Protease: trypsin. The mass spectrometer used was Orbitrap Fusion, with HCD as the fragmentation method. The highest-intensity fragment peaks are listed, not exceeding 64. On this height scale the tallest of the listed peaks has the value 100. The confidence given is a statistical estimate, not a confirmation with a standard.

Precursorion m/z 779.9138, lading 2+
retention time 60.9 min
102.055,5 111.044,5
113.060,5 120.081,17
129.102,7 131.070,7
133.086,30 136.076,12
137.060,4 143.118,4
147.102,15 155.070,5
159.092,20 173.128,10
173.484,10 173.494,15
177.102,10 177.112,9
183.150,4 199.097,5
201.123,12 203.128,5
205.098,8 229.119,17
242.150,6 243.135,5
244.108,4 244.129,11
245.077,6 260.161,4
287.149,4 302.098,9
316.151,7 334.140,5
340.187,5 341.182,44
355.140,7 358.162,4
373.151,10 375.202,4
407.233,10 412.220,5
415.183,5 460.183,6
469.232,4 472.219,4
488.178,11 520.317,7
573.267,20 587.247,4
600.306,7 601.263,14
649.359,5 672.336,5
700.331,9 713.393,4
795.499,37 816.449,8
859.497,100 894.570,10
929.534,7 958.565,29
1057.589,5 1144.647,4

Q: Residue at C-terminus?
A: That is lysine (K).

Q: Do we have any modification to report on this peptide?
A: Yes. The peptide carries the following: oxidation on M11.

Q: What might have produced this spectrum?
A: LDEGWVPLEIM[Oxidation]IK [0.99]

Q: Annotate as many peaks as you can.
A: 102.06 [E immonium], 129.10 [y1-H2O], 159.09 [W immonium], 201.12 [a2], 229.12 [b2], 302.10 [int. DEG], 340.19 [int. PLE], 355.14 [int. EGW-H2O], 358.16 [b3], 373.15 [int. EGW], 407.23 [y3], 415.18 [b4], 472.22 [int. EGWV], 488.18 [int. DEGW], 520.32 [y4], 573.27 [a5], 600.31 [int. PLEIM[Oxidation]], 601.26 [b5], 649.36 [y5], 672.34 [a6], 700.33 [b6], 713.39 [int. PLEIM[Oxidation]I], 795.50 [y7-CH4SO], 859.50 [y7], 894.57 [y8-CH4SO], 958.57 [y8], 1144.65 [y9]